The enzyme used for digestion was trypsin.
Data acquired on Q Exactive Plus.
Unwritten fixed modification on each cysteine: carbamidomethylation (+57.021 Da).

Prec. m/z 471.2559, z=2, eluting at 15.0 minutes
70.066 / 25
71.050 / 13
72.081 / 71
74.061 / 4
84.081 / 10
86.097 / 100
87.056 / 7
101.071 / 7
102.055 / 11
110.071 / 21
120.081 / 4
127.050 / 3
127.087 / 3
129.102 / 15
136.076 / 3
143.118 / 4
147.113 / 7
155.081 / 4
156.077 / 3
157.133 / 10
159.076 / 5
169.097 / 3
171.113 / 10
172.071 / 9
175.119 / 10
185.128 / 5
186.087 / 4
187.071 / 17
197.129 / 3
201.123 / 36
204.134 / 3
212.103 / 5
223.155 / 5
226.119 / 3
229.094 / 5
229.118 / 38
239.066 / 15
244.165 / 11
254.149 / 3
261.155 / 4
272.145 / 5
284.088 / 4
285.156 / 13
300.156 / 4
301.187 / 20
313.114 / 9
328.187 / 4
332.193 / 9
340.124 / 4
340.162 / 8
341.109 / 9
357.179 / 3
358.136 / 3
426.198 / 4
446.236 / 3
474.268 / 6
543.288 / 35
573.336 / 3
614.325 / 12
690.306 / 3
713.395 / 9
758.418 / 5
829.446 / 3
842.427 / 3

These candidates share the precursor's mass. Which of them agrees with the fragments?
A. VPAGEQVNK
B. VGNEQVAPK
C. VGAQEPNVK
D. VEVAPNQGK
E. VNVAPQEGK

VEVAPNQGK, listed as D. The b and y ions that match come to 4 for A, 3 for B, 2 for C, 10 for D and 3 for E.

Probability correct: 99%
Fragment ions: 70.066 = imm(P) | 72.081 = imm(V) | 84.081 = imm(K-NH3) | 87.056 = imm(N) | 101.071 = imm(Q) | 102.055 = imm(E) | 129.102 = y1-H2O | 147.113 = y1 | 201.123 = a2 | 204.134 = y2 | 229.118 = b2 | 272.145 = y5(2+) | 300.156 = EVA internal | 328.187 = b3 | 332.193 = y3 | 340.162 = PNQ internal | 446.236 = y4 | 543.288 = y5 | 614.325 = y6 | 713.395 = y7